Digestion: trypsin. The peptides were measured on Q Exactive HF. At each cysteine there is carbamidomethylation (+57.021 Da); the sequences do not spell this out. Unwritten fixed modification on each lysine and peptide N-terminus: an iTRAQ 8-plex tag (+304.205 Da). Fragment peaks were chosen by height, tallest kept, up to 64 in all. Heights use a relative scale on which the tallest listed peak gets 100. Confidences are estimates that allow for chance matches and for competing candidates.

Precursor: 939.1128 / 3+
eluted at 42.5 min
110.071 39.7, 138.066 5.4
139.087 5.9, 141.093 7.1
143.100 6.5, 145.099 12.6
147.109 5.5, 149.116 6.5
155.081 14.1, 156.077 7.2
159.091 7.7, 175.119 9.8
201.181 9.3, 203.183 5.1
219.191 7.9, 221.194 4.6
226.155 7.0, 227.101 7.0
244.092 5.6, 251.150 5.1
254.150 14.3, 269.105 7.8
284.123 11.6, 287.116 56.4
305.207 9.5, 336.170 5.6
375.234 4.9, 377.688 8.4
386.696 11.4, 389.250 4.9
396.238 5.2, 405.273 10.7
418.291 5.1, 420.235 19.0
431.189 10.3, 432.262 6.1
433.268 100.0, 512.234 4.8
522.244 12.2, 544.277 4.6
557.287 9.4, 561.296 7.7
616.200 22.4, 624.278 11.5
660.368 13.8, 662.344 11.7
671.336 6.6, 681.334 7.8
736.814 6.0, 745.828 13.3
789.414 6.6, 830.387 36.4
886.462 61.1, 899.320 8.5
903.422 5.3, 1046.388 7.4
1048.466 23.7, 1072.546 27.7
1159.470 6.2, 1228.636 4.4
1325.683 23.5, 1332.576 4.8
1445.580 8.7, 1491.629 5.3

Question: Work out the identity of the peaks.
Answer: 175.119 -> y1; 375.234 -> y3; 561.296 -> y5; 660.368 -> y6; 789.414 -> y7; 886.462 -> y8; 1072.546 -> y9; 1228.636 -> y11; 1325.683 -> y12; 420.235 -> b1; 557.287 -> b2; 671.336 -> b3; 336.170 -> b3++; 386.696 -> b4++; 903.422 -> b5; 624.278 -> b9++; 745.828 -> b11++; 544.277 -> y5-NH3; 377.688 -> b4-H2O++; 522.244 -> b7-H2O++; 736.814 -> b11-H2O++; 254.150 -> internal PGV; 512.234 -> internal PEVGE; 110.071 -> immonium H; 159.091 -> immonium W

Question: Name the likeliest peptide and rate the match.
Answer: N(deam)HNTMGTADQDPGVWPEVGEISR 99%